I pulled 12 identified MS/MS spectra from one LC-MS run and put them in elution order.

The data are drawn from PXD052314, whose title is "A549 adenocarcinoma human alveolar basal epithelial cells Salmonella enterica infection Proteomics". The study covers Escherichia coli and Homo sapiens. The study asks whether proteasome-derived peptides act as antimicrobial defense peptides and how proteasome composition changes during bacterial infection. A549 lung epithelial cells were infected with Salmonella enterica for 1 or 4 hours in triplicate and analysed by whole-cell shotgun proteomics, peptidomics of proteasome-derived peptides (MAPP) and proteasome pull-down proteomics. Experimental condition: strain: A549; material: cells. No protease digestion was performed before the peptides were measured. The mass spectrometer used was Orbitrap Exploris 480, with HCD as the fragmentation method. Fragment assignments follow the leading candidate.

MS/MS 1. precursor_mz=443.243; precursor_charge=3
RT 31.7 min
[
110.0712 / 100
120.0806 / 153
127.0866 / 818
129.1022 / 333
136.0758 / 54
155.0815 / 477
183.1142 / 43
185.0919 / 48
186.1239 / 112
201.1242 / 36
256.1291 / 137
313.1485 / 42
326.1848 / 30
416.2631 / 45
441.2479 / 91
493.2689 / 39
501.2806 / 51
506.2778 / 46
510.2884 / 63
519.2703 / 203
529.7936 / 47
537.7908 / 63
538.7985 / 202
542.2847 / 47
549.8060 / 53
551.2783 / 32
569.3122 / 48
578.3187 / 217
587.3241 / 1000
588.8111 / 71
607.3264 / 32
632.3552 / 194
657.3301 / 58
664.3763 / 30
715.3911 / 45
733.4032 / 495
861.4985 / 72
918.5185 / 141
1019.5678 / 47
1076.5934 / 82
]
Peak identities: 416.26: y4, 519.27: y5, 632.36: y6, 733.40: y7, 861.50: y8, 918.52: y9, 1019.57: y10, 510.29: y10 2+, 1076.59: y11, 538.80: y11 2+, 587.32: y12 2+, 155.08: b2, 715.39: y7-H2O, 501.28: y10-H2O 2+, 529.79: y11-H2O 2+, 578.32: y12-H2O 2+, 127.09: a2, 186.12: int GK, 256.13: int PGT, 313.15: int PGTG, 441.25: int PGTGK
Interpretation: GPPGTGKTLCARAV
ID confidence: near certain, 99%

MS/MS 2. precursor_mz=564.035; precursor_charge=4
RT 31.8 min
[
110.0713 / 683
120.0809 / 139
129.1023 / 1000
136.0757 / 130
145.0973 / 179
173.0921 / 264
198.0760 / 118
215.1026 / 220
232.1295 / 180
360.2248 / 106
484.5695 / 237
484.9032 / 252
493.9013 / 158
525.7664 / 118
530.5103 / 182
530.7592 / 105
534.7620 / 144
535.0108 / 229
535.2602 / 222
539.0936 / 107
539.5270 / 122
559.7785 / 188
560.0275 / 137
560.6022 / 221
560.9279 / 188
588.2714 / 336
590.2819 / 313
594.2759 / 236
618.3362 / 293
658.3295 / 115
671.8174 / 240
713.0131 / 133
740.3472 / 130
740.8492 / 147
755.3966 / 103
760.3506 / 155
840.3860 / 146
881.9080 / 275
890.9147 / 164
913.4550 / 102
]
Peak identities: 232.13: y2, 360.22: y3, 618.34: b5, 755.40: b6, 913.46: b8, 525.77: b9 2+, 590.28: b10 2+, 671.82: b11 2+, 740.35: b12 2+, 493.90: b12 3+, 840.39: b14 2+, 890.91: b15 2+, 594.28: b15 3+, 215.10: y2-NH3, 881.91: b15-H2O 2+, 559.78: parent-NH3 4+, 110.07: imm H, 120.08: imm F, 136.08: imm Y, 560.03: parent-NH3 4+ 13C, 740.85: b12 2+ 13C
Interpretation: RLNFSHGTHEYHAETIKNV
ID confidence: near certain, 99%

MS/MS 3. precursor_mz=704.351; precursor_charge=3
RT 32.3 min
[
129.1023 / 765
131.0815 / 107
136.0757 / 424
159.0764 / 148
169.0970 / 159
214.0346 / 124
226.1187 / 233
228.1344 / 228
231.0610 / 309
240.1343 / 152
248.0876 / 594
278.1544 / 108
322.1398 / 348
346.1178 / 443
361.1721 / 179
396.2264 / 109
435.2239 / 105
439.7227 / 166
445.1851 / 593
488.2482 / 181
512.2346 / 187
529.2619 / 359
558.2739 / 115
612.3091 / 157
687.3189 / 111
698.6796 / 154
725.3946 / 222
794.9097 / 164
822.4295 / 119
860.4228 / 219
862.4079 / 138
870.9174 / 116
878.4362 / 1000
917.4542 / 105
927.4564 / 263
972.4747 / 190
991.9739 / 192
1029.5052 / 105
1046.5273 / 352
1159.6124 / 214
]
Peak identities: 278.15: y2, 870.92: y16 2+, 927.46: y17 2+, 991.97: y18 2+, 794.91: b15 2+, 860.42: b16 2+, 917.45: b17 2+, 862.41: y16-NH3 2+, 240.13: b2-H2O, 698.68: parent-NH3 3+, 136.08: imm Y
Interpretation: KELAQTTRTAYGPNGMNKM
ID confidence: very likely, 90%

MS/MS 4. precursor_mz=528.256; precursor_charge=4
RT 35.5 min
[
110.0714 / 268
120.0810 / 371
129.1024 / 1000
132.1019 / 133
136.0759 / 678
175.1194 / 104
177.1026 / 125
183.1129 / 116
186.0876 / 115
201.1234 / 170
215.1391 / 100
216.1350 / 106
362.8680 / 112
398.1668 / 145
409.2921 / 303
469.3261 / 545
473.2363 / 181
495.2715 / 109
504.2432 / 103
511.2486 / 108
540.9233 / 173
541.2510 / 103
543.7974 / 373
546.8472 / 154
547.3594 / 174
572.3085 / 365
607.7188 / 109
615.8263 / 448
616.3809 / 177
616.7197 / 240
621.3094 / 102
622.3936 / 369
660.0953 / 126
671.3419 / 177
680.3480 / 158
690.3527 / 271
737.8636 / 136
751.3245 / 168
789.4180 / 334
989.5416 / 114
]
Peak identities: 690.35: y5, 789.42: y6, 989.54: y8, 495.27: y8 2+, 543.80: y9 2+, 362.87: y9 3+, 572.31: y10 2+, 615.83: y11 2+, 680.35: y12 2+, 737.86: y13 2+, 216.14: b2, 473.24: b4, 751.32: b6, 671.34: y12-H2O 2+, 183.11: int SI-H2O, 201.12: int SI, 110.07: imm H, 120.08: imm F, 136.08: imm Y
Interpretation: SKQEYDESGPSIVHRKCF
ID confidence: near certain, 98%

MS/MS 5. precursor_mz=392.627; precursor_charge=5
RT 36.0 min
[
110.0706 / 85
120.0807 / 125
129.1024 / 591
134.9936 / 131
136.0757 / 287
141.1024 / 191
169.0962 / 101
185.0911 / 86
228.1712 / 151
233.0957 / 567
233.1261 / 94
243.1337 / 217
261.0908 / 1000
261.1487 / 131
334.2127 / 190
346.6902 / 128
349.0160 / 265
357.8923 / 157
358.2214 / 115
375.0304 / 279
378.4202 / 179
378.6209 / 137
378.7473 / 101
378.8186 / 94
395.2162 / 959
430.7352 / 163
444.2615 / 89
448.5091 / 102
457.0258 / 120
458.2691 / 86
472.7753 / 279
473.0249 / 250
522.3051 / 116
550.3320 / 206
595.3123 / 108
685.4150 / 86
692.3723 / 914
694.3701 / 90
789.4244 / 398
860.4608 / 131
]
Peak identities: 692.37: y5, 346.69: y5 2+, 789.42: y6, 395.22: y6 2+, 860.46: y7, 430.74: y7 2+, 378.42: y16 5+, 169.10: b2, 550.33: b10 2+, 141.10: a2, 136.08: imm Y, 378.62: y16 5+ 13C, 378.82: y16 5+ 13C2
Interpretation: APSTM[Oxidation]KIKIIAPPERKY
ID confidence: very likely, 90%

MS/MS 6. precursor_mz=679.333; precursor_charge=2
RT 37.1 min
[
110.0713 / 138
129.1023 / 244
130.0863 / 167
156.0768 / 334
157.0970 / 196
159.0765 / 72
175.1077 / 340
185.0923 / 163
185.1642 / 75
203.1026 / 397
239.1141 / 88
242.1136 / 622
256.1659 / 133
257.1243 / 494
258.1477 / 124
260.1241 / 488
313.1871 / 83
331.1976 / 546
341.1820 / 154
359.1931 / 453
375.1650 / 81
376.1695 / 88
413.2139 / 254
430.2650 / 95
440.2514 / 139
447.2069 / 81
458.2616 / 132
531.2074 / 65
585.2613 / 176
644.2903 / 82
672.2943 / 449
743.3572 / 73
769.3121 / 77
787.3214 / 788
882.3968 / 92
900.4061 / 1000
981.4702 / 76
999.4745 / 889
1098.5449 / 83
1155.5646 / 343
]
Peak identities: 156.08: y1, 257.12: y2, 413.21: y4, 585.26: y6, 672.29: y7, 787.32: y8, 900.41: y9, 999.47: y10, 1098.54: y11, 1155.56: y12, 203.10: b2, 260.12: b3, 359.19: b4, 458.26: b5, 239.11: y2-H2O, 769.31: y8-H2O, 882.40: y9-H2O, 981.47: y10-H2O, 185.09: b2-H2O, 242.11: b3-H2O, 341.18: b4-H2O, 440.25: b5-H2O, 175.11: a2, 331.20: a4, 430.27: a5, 129.10: int GV-CO, 157.10: int GV, 159.08: int TG, 256.17: int GVV, 110.07: imm H
Interpretation: TTGVVLDSGDGVTH
ID confidence: near certain, 99%

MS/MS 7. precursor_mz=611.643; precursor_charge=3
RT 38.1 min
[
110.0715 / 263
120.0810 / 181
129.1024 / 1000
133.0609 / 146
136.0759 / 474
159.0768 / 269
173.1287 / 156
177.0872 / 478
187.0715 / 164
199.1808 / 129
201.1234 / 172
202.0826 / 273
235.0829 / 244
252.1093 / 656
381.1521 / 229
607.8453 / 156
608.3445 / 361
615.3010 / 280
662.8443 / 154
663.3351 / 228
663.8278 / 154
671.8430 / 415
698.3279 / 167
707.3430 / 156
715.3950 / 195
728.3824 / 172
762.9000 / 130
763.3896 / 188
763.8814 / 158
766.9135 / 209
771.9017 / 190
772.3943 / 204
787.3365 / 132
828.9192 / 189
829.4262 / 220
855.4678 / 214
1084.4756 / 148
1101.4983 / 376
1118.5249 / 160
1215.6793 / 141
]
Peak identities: 177.09: y2, 662.84: y12 2+, 252.11: b2, 381.15: b3, 787.34: b6, 1101.50: b9, 615.30: b10 2+, 671.84: b11 2+, 728.38: b12 2+, 771.90: b13 2+, 828.92: b14 2+, 159.08: y2-H2O, 715.40: y7-NH3, 235.08: b2-NH3, 1084.48: b9-NH3, 663.34: b11-NH3 2+, 762.90: b13-H2O 2+, 763.39: b13-NH3 2+, 173.13: int SL-CO, 201.12: int SL, 202.08: int NS, 110.07: imm H, 136.08: imm Y, 829.43: b14 2+ 13C
Interpretation: NHEKYDNSLKIISNAS
ID confidence: near certain, 99%

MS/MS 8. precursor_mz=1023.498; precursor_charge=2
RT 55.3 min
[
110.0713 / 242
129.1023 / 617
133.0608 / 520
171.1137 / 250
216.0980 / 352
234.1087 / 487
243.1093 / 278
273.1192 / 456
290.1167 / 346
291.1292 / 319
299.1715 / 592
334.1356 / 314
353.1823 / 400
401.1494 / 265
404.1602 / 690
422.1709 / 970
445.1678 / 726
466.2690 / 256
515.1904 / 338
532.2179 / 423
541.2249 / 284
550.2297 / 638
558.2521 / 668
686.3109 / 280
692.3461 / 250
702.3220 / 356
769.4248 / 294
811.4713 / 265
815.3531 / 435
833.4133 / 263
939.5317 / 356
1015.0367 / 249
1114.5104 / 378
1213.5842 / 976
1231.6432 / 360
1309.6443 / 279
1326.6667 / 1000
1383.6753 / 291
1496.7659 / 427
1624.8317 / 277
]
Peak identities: 133.06: y1, 234.11: y2, 291.13: y3, 422.17: y4, 550.23: y5, 833.41: y8, 1231.64: y12, 445.17: b4, 558.25: b5, 686.31: b6, 815.35: b7, 1114.51: b10, 1213.58: b11, 1326.67: b12, 1383.68: b13, 692.35: b13 2+, 1496.77: b14, 1624.83: b15, 216.10: y2-H2O, 273.12: y3-H2O, 404.16: y4-H2O, 532.22: y5-H2O, 702.32: y7-H2O, 541.22: b5-NH3, 1309.64: b12-NH3, 171.11: int IG, 243.11: int NQ, 290.12: int MGT, 299.17: int GLQ
Interpretation: SDNQLQEGKNVIGLQMGTN
ID confidence: near certain, 99%

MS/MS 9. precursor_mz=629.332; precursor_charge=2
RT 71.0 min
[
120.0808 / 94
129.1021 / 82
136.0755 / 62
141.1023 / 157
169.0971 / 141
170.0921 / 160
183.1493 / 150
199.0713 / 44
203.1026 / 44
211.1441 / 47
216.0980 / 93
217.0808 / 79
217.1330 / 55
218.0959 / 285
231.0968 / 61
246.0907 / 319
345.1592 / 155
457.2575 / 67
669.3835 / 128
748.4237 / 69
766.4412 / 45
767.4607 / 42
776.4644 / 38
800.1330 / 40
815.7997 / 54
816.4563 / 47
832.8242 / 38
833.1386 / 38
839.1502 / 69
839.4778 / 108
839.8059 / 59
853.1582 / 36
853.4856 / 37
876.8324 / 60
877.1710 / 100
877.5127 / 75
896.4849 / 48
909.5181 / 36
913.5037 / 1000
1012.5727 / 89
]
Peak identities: 669.38: y5, 816.46: y6, 913.50: y7, 457.26: y7 2+, 1012.57: y8, 246.09: b2, 345.16: b3, 896.48: y7-NH3, 218.10: a2, 748.42: int PFPRLH, 120.08: imm F
Interpretation: NMVPFPRLHF
ID confidence: very likely, 90%

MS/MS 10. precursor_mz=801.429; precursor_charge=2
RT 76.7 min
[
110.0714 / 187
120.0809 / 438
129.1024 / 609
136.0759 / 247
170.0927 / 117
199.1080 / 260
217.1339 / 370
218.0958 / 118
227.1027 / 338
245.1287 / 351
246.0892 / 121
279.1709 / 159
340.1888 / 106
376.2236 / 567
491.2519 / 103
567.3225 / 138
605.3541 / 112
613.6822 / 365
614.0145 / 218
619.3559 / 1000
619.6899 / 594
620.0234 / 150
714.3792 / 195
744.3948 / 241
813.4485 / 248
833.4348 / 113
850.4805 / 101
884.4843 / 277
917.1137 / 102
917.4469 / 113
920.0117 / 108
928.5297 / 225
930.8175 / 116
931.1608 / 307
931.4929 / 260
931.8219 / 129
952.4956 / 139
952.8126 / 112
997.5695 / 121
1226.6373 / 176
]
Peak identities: 279.17: y2, 376.22: y3, 491.25: y4, 714.38: b7, 813.45: b8, 884.48: b9, 997.57: b10, 1226.64: b12, 120.08: imm F
Interpretation: NSGKVDIVAINDPFI
ID confidence: near certain, 99%

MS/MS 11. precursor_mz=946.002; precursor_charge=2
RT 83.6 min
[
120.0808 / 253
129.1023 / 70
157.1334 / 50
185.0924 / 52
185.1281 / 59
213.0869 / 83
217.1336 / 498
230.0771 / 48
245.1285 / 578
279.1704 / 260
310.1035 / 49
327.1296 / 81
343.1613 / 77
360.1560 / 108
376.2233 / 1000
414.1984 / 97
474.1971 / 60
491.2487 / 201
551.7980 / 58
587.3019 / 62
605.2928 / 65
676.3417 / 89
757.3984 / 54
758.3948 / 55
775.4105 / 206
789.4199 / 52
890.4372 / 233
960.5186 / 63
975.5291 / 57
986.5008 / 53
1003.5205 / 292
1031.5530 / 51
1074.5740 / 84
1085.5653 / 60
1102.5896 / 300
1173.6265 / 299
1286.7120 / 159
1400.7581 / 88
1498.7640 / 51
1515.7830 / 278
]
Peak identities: 279.17: y2, 376.22: y3, 491.25: y4, 605.29: y5, 789.42: y7, 676.34: b7, 775.41: b8, 890.44: b9, 1003.52: b10, 1102.59: b11, 551.80: b11 2+, 1173.63: b12, 1286.71: b13, 1400.76: b14, 1515.78: b15, 758.39: b15 2+, 474.20: b5-NH3, 757.40: b8-H2O, 986.50: b10-NH3, 1085.57: b11-NH3, 1498.76: b15-NH3, 975.53: a10, 157.13: int AI-CO, 185.09: int DP-CO, 185.13: int AI, 213.09: int DP, 217.13: int PF-CO, 230.08: int ND, 245.13: int PF, 327.13: int NDP, 343.16: int IND, 360.16: int DPF, 414.20: int AIND, 120.08: imm F
Interpretation: AAFNSGKVDIVAINDPFI
ID confidence: near certain, 99%

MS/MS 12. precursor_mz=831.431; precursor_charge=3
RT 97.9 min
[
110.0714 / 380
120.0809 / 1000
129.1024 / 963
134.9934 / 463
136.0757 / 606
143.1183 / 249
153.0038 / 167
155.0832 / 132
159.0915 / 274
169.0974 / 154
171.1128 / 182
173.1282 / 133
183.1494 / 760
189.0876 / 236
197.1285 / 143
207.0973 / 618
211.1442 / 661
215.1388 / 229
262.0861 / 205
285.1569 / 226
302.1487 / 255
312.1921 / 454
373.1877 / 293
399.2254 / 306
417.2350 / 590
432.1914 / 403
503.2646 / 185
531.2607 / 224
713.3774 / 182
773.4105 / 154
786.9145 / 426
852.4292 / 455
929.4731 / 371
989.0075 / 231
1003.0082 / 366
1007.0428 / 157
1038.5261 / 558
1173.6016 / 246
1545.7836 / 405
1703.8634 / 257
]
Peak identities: 207.10: y2, 417.24: y4, 171.11: b2, 285.16: b3, 432.19: b4, 531.26: b5, 713.38: b12 2+, 786.91: b13 2+, 1703.86: b14, 852.43: b14 2+, 929.47: b16 2+, 1003.01: b17 2+, 1038.53: b18 2+, 189.09: y2-H2O, 399.23: y4-H2O, 143.12: a2, 503.26: a5, 155.08: int PG, 169.10: int AP, 183.15: int PL-CO, 197.13: int VP, 211.14: int PL, 215.14: int LT, 262.09: int NM[Oxidation], 302.15: int PGF, 312.19: int PLT, 373.19: int PGFA, 110.07: imm H, 120.08: imm F
Interpretation: AVNM[Oxidation]VPFPRLHFFMPGFAPLTS
ID confidence: very likely, 90%